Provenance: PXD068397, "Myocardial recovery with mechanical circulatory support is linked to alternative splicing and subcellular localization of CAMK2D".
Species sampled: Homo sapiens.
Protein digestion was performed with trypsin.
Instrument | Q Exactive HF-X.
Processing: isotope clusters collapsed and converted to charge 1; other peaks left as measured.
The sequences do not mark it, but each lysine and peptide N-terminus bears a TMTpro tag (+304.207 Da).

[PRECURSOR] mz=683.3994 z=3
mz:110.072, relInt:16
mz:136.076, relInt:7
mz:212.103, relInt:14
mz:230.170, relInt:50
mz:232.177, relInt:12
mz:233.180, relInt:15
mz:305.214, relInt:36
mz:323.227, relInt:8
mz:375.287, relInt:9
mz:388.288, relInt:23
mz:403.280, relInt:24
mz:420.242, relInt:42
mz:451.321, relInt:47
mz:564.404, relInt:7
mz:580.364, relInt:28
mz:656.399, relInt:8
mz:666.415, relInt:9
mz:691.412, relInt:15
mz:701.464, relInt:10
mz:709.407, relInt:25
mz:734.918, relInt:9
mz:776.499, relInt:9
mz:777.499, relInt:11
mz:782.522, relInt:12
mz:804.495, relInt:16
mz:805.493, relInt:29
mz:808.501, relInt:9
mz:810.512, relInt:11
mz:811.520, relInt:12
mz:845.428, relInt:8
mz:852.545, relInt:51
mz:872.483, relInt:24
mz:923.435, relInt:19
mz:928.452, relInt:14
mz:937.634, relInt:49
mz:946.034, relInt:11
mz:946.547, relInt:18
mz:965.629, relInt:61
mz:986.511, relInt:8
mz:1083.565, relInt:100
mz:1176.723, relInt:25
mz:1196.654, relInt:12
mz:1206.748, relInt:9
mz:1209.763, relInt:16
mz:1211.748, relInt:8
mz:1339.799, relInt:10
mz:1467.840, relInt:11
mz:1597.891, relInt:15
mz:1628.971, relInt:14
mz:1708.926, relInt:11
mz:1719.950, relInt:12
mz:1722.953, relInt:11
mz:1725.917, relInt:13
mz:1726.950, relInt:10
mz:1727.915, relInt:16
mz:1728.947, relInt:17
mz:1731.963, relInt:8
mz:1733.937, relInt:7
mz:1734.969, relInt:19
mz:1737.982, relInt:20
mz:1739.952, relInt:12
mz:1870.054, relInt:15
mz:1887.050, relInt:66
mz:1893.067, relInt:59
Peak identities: {"451.321": "y(1) +K", "580.364": "y(2) +E", "709.407": "y(3) +E", "986.511": "y(5) +NY", "1083.565": "y(6) +P", "1196.654": "y(7) +L", "1628.971": "y(8) +K", "420.242": "b(1) +D", "852.545": "b(2) +K", "965.629": "b(3) +L", "1176.723": "b(5) +PN", "1339.799": "b(6) +Y", "734.918": "b(7)^2 +E", "1597.891": "b(8) +E", "937.634": "a(3)", "212.103": "int(PN)", "136.076": "imm(Y)", "305.214": "whole tag"}
Candidate: DKLPNYEEK
Confidence: 99%
Molecular formula: C74[13C]21H153N15[15N]6O27
Precursor mass error: -0.4 ppm
Order not fixed by the main ion series: none